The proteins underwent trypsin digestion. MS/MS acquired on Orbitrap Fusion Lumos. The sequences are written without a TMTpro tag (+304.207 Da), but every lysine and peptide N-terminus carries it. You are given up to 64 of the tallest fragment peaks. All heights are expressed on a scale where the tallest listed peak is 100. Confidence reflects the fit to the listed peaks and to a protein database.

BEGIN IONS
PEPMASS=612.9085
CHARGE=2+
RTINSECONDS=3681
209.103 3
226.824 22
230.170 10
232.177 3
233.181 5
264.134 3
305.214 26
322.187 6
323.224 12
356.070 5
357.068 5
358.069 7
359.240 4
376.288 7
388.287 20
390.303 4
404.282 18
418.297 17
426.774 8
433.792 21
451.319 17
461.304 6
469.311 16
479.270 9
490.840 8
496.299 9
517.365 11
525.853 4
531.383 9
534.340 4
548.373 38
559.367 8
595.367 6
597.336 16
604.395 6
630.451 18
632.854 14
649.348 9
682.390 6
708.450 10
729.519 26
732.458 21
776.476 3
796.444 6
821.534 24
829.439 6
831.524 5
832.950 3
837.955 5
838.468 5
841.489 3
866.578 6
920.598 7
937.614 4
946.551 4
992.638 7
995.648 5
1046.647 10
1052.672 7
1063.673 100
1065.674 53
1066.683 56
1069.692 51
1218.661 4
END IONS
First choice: VIIVHALR
Est. probability: 99%
Modifications: only the fixed ones | Monoisotopic mass: 1223.8039 Da | Precursor mass error: -1.2 ppm | Bond coverage: 7 of 7 | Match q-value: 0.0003 | Neutral mass: 1223.802 Da
Peaks accounted for: y3 (359.240), y4 (496.299), y5 (595.367), y6 (708.450), y7 (821.534), b1 (404.282), b2 (517.365), b3 (630.451), b4 (729.519), b5 (866.578), b5(2+) (433.792), b6 (937.614), b6(2+) (469.311), b7(2+) (525.853), y4-17 (479.270), a1 (376.288), parent-17(2+) (604.395), internal HAL (322.187), cleaved tag (305.214)
Probably mixed in: ILSGGVDSNALHKPK (4+), giving y1 (451.319), b2 (531.383), y2 (548.373), b5 (732.458), b6 (831.524), b7 (946.551), b10 (1218.661)